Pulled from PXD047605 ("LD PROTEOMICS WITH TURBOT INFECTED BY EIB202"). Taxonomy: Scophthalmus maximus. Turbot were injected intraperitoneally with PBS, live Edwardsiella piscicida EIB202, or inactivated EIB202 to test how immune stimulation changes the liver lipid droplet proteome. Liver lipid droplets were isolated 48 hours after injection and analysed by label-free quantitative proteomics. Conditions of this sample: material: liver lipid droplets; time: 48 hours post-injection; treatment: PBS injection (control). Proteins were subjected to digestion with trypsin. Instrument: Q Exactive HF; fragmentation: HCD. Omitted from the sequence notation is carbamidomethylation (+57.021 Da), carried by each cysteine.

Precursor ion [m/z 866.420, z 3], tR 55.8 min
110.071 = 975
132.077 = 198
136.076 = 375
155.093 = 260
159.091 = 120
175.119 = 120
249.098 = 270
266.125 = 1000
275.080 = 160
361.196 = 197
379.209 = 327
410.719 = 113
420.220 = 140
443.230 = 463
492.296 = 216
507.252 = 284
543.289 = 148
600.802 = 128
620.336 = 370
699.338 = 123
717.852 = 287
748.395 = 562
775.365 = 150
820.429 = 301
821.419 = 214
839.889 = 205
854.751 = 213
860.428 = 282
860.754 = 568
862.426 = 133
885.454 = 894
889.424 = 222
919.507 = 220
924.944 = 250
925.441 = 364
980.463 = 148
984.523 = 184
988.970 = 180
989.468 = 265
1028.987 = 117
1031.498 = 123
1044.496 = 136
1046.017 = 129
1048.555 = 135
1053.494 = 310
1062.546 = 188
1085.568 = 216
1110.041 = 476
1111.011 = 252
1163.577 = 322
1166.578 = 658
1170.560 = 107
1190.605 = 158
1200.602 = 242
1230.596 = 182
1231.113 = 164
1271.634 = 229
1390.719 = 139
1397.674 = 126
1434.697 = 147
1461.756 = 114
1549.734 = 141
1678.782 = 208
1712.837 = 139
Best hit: HQILEQAVEDYADTVHQLSGTSR - high
Labelled peaks: 175.119: y1, 420.220: y4, 507.252: y5, 620.336: y6, 748.395: y7, 885.454: y8, 443.230: y8²⁺, 984.523: y9, 1085.568: y10, 543.289: y10²⁺, 1200.602: y11, 600.802: y11²⁺, 1271.634: y12, 1434.697: y13, 717.852: y13²⁺, 1549.734: y14, 775.365: y14²⁺, 1678.782: y15, 839.889: y15²⁺, 889.424: y16²⁺, 924.944: y17²⁺, 988.970: y18²⁺, 1053.494: y19²⁺, 1110.041: y20²⁺, 1166.578: y21²⁺, 1230.596: y22²⁺, 266.125: b2, 379.209: b3, 492.296: b4, 820.429: b7, 410.719: b7²⁺, 919.507: b8, 1048.555: b9, 1163.577: b10, 1397.674: b12, 699.338: b12²⁺, 925.441: b16²⁺, 989.468: b17²⁺, 1046.017: b18²⁺, 1044.496: y19-H2O²⁺, 249.098: b2-NH3, 361.196: b3-H2O, 980.463: b17-H2O²⁺, 860.428: precursor-H2O³⁺, 860.754: precursor-NH3³⁺, 110.071: imm. H, 136.076: imm. Y